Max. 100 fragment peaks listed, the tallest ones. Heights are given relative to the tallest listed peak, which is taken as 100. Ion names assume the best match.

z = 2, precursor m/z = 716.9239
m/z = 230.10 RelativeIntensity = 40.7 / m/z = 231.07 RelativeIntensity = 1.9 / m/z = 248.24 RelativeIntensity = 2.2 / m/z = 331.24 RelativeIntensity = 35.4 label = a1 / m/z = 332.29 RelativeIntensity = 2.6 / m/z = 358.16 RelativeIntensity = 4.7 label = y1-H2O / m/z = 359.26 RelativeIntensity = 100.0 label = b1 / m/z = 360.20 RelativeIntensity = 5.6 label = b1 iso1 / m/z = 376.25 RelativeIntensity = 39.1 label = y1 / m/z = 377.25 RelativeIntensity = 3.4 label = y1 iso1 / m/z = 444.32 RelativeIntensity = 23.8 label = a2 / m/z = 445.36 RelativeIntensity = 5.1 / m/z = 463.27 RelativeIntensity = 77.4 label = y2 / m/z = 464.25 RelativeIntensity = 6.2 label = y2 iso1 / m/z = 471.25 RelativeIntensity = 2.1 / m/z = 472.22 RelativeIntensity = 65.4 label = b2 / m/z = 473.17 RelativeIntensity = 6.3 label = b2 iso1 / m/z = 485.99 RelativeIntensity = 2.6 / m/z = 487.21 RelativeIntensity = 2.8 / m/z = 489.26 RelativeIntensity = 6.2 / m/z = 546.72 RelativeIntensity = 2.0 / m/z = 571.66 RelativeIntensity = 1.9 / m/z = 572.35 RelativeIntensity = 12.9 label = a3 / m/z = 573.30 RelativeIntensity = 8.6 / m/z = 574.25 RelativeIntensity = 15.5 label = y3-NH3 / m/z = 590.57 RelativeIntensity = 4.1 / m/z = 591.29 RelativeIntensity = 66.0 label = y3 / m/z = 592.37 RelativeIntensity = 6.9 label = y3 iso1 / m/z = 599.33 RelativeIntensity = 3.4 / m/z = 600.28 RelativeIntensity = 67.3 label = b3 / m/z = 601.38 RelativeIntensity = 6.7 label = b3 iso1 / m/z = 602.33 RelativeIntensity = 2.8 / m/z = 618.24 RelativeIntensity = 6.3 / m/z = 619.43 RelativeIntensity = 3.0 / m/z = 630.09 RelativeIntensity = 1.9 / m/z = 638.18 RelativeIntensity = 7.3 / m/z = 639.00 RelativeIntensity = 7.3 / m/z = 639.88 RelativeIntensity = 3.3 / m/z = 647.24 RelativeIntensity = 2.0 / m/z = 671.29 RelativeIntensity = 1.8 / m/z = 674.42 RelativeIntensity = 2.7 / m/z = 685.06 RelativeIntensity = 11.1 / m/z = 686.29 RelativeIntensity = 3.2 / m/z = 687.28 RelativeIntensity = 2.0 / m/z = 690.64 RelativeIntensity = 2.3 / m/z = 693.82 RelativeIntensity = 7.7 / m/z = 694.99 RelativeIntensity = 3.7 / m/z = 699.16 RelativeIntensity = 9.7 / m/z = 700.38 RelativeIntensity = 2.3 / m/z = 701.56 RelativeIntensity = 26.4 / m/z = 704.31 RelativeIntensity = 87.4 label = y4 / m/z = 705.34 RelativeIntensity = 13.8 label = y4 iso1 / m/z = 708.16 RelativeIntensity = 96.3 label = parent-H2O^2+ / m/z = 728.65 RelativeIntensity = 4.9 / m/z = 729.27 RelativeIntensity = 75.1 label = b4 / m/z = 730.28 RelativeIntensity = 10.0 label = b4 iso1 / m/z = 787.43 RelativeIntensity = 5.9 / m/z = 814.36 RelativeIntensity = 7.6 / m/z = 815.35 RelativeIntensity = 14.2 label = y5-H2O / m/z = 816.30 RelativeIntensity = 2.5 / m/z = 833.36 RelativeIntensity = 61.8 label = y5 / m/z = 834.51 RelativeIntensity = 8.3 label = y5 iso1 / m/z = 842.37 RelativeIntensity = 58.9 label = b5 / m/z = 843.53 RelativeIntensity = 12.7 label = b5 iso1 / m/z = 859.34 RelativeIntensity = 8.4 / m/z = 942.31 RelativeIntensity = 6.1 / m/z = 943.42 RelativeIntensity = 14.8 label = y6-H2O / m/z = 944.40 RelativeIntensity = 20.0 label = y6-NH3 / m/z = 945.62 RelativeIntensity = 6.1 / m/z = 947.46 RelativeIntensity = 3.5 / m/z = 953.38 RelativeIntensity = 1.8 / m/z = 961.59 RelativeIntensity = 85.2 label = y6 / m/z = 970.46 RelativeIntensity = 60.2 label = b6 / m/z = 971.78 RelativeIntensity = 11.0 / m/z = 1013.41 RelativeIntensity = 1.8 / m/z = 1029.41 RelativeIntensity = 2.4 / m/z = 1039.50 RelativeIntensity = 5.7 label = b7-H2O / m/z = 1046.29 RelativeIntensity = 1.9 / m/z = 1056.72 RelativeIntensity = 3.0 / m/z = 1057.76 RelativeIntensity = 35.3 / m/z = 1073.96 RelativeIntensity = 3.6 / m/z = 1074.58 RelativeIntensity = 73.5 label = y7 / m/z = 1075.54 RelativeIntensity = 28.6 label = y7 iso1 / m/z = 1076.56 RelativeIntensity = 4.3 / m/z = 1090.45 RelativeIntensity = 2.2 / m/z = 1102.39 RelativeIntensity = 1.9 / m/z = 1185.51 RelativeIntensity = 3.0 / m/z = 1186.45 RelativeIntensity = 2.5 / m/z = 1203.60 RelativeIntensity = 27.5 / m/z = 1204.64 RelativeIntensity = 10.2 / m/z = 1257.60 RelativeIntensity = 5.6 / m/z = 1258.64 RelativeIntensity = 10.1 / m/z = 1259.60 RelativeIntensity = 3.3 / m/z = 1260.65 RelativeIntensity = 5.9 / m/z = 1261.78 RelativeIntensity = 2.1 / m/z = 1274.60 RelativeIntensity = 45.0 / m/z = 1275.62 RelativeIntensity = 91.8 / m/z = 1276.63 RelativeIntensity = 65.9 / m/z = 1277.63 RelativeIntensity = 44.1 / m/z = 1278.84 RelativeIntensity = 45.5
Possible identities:
#1 [+229.1629]-EIQELQSK[+229.1629] - 0.99
Modifications: a TMT 6/10/11-plex tag on the N-terminus and a TMT 6/10/11-plex tag on K8
Elemental formula: C57[13C]8H111N13[15N]2O20
Calculated monoisotopic mass: 1431.8339 Da
Matched intensity: 65%
Backbone bonds with an ion: 7 of 7
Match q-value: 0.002
Protein: Afadin (AFDN, P55196)
Protein's organism: Homo sapiens

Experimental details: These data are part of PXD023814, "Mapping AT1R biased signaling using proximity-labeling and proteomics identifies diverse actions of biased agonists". Material from Homo sapiens was analysed. Enzymatic digestion was performed using trypsin. Tandem mass spectra were obtained by CID. Fragment masses are of low resolution, good to about 0.5 m/z.